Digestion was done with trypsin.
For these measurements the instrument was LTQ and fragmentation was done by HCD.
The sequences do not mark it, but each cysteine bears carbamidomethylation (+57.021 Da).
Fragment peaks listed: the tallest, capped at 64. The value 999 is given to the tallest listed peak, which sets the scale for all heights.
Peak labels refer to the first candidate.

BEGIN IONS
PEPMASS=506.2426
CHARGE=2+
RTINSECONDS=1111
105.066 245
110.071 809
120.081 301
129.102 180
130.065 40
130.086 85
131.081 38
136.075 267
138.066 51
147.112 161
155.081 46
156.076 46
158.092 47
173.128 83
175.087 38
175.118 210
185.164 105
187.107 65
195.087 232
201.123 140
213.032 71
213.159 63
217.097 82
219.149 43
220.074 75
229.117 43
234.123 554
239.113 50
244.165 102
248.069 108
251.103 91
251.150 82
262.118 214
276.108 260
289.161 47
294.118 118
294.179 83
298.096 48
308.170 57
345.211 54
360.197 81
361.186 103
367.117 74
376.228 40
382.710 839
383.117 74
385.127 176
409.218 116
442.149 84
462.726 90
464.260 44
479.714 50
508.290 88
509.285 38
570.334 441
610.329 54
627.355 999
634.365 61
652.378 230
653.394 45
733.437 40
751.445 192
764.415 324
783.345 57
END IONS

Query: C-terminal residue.
Arginine, written R.

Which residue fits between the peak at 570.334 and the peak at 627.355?
The interval measures 57.021 and matches glycine (G), residue mass 57.021.

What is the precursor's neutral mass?
1010.471 Da, i.e. (m/z − 1.00728) × 2.

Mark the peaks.
| m/z | ion |
|---|---|
| 175.118 | y1 |
| 289.161 | y2 |
| 360.197 | y3 |
| 570.334 | y5 |
| 627.355 | y6 |
| 764.415 | y7 |
| 382.710 | y7(2+) |
| 462.726 | y8(2+) |
| 248.069 | b2 |
| 385.127 | b3 |
| 442.149 | b4 |
| 158.092 | y1-17 |
| 610.329 | y6-17 |
| 367.117 | b3-18 |
| 220.074 | a2 |
| 155.081 | int. GP |
| 195.087 | int. HG |
| 298.096 | int. CH |
| 110.071 | Imm-H |

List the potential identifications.
#1 SCHGPLANR, probability 99%

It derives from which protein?
Large ribosomal subunit protein uL16z (RPL10A, Q93VT9), residues 201 to 209 (shared; other genes: 2).